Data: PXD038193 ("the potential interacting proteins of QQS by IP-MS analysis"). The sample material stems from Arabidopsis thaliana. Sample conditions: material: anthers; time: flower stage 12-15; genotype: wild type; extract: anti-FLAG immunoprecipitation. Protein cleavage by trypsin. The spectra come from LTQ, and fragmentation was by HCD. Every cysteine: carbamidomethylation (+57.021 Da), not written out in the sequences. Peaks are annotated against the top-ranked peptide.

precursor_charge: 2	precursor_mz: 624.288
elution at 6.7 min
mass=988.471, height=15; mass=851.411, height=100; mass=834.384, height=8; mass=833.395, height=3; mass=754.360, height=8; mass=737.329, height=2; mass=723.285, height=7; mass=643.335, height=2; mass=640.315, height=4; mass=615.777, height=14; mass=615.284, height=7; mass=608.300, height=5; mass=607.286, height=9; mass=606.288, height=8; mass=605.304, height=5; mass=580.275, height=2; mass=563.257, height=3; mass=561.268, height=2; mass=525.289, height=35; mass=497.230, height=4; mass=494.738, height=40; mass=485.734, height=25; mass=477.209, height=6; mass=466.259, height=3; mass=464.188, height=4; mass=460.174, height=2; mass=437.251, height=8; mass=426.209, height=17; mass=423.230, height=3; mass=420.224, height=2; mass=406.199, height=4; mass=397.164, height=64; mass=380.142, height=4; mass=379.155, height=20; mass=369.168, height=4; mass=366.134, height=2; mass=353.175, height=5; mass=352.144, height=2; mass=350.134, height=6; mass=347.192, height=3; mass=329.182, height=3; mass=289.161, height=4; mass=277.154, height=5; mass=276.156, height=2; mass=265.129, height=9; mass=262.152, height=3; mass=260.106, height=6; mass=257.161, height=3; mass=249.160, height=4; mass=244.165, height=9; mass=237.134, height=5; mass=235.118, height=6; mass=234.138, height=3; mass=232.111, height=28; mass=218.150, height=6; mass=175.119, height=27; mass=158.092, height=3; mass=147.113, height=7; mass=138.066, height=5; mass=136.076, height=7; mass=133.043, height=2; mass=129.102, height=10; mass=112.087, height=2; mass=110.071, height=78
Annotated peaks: y_1 175.119, y_2 289.161, y_4 525.289, y_5 640.315, y_6 754.360, y_7 851.411, y_7^2+ 426.209, y_8 988.471, y_8^2+ 494.738, b_2 260.106, b_3 397.164, b_6 723.285, y_1-NH3 158.092, y_6-NH3 737.329, y_7-H2O 833.395, y_7-NH3 834.384, y_8-H2O^2+ 485.734, b_3-H2O 379.155, a_1 133.043, a_2 232.111, a_3 369.168, prec-H2O^2+ 615.284, prec-NH3^2+ 615.777, int. HP 235.118, int. VH 237.134, int. HPND 464.188, int. PNDHV 563.257, imm(H) 110.071, imm(R-NH3) 112.087
Putative IDs:
1. CVHPNDHVNR (confidence 0.99)
Formula: C50H78N20O16S
Calculated mass: 1246.5625 Da
Intensity explained: 77%
Backbone bonds with an ion: 7 of 9
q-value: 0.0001
Precursor neutral mass: 1246.561 Da
Order not fixed by the main ion series: C1-V2, H7-V8